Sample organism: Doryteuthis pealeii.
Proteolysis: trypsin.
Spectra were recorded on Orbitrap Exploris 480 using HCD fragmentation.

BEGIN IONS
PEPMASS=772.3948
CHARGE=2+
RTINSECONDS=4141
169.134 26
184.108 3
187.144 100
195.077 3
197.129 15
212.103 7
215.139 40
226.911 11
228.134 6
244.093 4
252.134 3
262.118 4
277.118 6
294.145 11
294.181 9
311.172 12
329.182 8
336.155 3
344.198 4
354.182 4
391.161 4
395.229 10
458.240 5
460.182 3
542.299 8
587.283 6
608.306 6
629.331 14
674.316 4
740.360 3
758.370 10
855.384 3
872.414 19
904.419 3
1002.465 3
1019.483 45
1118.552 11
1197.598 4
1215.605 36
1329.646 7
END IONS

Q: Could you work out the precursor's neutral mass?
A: Evaluating 2 × (m/z − 1.00728) gives 1542.775 Da.

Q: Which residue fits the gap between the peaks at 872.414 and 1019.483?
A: Here the gap is 147.069, a match for phenylalanine (F) with its residue mass of 147.068.

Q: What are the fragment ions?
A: {"294.181": "y2", "395.229": "y3", "542.299": "y4", "629.331": "y5", "758.370": "y6", "872.414": "y7", "1019.483": "y8", "1118.552": "y9", "1215.605": "y10", "608.306": "y10++", "1329.646": "y11", "215.139": "b2", "329.182": "b3", "740.360": "y6-H2O", "855.384": "y7-NH3", "1002.465": "y8-NH3", "1197.598": "y10-H2O", "197.129": "b2-H2O", "311.172": "b3-H2O", "187.144": "a2", "184.108": "int. NP-CO", "212.103": "int. NP", "228.134": "int. LN", "244.093": "int. NE", "262.118": "int. FN", "336.155": "int. SFT", "344.198": "int. PVF", "391.161": "int. FNE", "458.240": "int. NPVF", "587.283": "int. PVFNE", "674.316": "int. PVFNES"}

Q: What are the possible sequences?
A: TLNPVFNESFTFK, high

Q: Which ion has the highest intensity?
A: The peak at m/z 187.144 is assigned to a2, which represents the first 2 residues (TL), charge 1+, minus CO.

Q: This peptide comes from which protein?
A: Synaptotagmin (Q25393), residues 208 to 220; it is shared, with other genes numbering 2.

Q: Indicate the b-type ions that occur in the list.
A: b2 and b3.

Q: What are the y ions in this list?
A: y2, y3, y4, y5, y6, y7, y8, y9, y10 and y11.